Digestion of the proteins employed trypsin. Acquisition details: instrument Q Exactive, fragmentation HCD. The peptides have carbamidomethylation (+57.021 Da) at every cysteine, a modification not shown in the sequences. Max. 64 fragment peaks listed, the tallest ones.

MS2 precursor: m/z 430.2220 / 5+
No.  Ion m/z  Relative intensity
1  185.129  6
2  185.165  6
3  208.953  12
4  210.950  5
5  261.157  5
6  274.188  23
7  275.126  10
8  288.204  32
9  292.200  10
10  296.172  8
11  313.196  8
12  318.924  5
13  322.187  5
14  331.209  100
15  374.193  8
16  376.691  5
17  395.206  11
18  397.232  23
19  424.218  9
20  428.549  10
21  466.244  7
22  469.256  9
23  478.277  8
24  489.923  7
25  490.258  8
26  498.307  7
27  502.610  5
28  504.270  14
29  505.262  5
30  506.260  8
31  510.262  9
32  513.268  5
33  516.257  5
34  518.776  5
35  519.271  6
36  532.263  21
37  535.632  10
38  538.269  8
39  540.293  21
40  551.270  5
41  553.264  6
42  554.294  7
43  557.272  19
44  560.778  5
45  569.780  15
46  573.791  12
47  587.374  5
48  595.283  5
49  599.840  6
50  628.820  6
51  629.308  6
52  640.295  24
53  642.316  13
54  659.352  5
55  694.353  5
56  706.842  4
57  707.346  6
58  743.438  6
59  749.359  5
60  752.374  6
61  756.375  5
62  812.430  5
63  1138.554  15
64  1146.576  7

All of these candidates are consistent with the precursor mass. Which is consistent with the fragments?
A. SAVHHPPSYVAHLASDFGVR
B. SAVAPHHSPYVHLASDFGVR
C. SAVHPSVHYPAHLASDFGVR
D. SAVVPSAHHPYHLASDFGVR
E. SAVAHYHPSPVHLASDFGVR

Final answer: A, SAVHHPPSYVAHLASDFGVR.

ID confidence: confident, 99%
Peak identities:
274.188 y2+
331.209 y3+
478.277 y4+
395.206 b4+
532.263 b5+
629.308 b6+
538.269 b10++
1146.576 b11+
573.791 b11++
642.316 b12++
428.549 b12+++
466.244 b13+++
489.923 b14+++
557.272 b16+++
313.196 y3-H2O+
424.218 y8-NH3++
504.270 a5+
322.187 AHL internal
374.193 VHH internal
490.258 b14+++ isotope